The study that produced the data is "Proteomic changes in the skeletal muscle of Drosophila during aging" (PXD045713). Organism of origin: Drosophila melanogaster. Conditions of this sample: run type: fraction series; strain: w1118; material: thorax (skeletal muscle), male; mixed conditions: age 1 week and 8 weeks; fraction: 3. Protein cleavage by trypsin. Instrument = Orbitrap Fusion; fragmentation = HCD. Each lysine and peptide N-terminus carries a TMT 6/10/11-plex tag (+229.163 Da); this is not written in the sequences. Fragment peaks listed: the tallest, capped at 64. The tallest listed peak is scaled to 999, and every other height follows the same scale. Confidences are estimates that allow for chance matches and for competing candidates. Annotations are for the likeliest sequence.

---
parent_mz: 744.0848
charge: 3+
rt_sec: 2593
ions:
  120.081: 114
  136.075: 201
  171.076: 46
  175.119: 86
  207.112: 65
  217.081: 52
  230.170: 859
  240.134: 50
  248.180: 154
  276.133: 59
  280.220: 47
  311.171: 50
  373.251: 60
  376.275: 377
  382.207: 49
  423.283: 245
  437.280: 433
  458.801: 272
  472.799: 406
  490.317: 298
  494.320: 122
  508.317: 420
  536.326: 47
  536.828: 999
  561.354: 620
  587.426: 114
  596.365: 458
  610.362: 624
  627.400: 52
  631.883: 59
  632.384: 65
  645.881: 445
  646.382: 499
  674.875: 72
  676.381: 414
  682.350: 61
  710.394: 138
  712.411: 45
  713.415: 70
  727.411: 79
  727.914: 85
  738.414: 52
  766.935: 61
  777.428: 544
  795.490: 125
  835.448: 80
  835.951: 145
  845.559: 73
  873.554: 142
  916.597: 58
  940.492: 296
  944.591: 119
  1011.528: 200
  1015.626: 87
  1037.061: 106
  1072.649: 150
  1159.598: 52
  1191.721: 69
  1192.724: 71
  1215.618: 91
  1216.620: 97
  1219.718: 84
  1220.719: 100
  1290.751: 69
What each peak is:
376.275: y(1)
490.317: y(2)
561.354: y(3)
676.381: y(4)
777.428: y(5)
940.492: y(6)
1011.528: y(7)
1215.618: y(9)
587.426: b(1)
373.251: b(3)++
873.554: b(4)
437.280: b(4)++
944.591: b(5)
472.799: b(5)++
1015.626: b(6)
508.317: b(6)++
1072.649: b(7)
536.828: b(7)++
1219.718: b(8)
610.362: b(8)++
1290.751: b(9)
645.881: b(9)++
727.411: b(10)++
835.448: b(12)++
845.559: a(4)
916.597: a(5)
1191.721: a(8)
738.414: precursor-NH3+++
217.081: TD internal
276.133: AGF internal
120.081: F immonium
136.075: Y immonium
230.170: intact tag
646.382: b(9)++ isotope
727.914: b(10)++ isotope
835.951: b(12)++ isotope
1192.724: a(8) isotope
1216.620: y(9) isotope
1220.719: b(8) isotope
Potential peptides:
* KTGQAAGFAYTDANK 99%
Mods: only the fixed ones | Elemental formula: C91[13C]12H163N22[15N]3O29 | Calculated mass: 2229.2362 Da | Precursor error: -1.6 ppm | Intensity explained: 79% | Backbone bonds with an ion: 13 of 14 | Protein match: Cytochrome c-2 (Cyt-c-p, P84029) | Location: 44-58 | Species: Drosophila melanogaster | Neutral mass: 2229.233 Da